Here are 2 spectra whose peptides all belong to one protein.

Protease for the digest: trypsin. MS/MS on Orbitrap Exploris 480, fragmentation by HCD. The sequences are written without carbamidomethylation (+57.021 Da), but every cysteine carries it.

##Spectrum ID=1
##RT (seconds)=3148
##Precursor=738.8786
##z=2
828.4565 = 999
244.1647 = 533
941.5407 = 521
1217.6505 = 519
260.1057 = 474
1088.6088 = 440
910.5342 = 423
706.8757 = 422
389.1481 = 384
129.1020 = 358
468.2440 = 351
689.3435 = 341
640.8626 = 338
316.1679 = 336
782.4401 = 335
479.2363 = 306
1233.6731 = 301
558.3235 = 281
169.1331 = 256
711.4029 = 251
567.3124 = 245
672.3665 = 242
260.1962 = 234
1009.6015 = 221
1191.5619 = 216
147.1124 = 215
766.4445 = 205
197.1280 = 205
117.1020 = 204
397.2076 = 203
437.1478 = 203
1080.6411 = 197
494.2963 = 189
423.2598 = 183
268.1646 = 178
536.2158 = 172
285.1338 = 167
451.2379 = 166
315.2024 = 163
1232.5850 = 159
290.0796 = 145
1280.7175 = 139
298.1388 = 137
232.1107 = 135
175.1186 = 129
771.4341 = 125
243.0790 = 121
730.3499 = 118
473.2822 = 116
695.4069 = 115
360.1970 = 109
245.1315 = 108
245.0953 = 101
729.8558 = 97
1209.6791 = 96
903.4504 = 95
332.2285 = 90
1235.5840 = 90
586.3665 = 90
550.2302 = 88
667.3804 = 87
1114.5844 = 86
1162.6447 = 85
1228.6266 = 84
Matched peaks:
147.11: y1 +K
332.23: y3 +GK
558.32: y5 +PE
672.37: y6 +N
771.43: y7 +V
828.46: y8 +G
941.54: y9 +L
1088.61: y10 +F
1217.65: y11 +E
689.34: y12^2 +C
260.11: b2 +VC
389.15: b3 +E
536.22: b4 +F
129.10: y1-H2O
315.20: y3-NH3
232.11: a2
437.15: int(CEF)
550.23: int(CEFL)
Putative IDs:
- VCEFLGVNPEGKK (confident)
Further peaks fit a co-eluting peptide: M[Oxidation]TNGDNEIIIANR, 2+, precursor 738.85. Ions: y1 175.12, y3 360.20, y4 473.28, y5 586.37, y10 1114.58, y11 1228.63

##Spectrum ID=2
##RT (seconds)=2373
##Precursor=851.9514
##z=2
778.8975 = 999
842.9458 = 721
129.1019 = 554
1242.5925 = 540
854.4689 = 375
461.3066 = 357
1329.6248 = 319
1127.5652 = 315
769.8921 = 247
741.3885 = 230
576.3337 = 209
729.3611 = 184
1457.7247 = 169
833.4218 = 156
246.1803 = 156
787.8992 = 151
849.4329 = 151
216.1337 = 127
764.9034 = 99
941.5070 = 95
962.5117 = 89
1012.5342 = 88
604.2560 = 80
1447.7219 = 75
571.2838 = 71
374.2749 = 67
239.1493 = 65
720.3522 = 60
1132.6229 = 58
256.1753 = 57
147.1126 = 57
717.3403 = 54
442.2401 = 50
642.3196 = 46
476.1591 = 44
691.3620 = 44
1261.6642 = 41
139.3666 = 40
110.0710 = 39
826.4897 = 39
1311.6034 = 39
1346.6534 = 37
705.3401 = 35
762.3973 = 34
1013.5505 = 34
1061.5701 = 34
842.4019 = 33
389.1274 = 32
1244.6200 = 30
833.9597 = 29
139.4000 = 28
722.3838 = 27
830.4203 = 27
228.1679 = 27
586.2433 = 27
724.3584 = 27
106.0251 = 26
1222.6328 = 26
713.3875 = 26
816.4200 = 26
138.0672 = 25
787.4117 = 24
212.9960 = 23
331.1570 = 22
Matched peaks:
147.11: y1 +K
246.18: y2 +V
374.27: y3 +K
461.31: y4 +S
576.33: y5 +D
691.36: y6 +D
762.40: y7 +A
849.43: y8 +S
962.51: y9 +I
1061.57: y10 +V
1132.62: y11 +A
1261.66: y12 +E
1447.72: y14 +GE
724.36: y14^2
256.18: b2 +VR
442.24: b4 +GE
571.28: b5 +E
642.32: b6 +A
741.39: b7 +V
854.47: b8 +I
941.51: b9 +S
1012.53: b10 +A
1127.57: b11 +D
1242.59: b12 +D
1329.62: b13 +S
1457.72: b14 +K
729.36: b14^2
778.90: b15^2 +V
129.10: y1-H2O
228.17: y2-H2O
239.15: b2-NH3
1311.60: b13-H2O
720.35: b14-H2O^2
769.89: b15-H2O^2
713.39: a7
842.95: precursor-H2O^2
216.13: int(SK)
389.13: int(SADD)
Putative IDs:
- VRGEEAVISADDSKVK (confident)

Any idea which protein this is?
Acetate kinase (ackA, A0A4Q5H830, Bacteroides intestinalis).

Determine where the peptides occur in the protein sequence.
VCEFLGVNPEGKK (191-203), VRGEEAVISADDSKVK (362-377).

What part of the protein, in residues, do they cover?
Of 400 residues, they cover 29 (7%).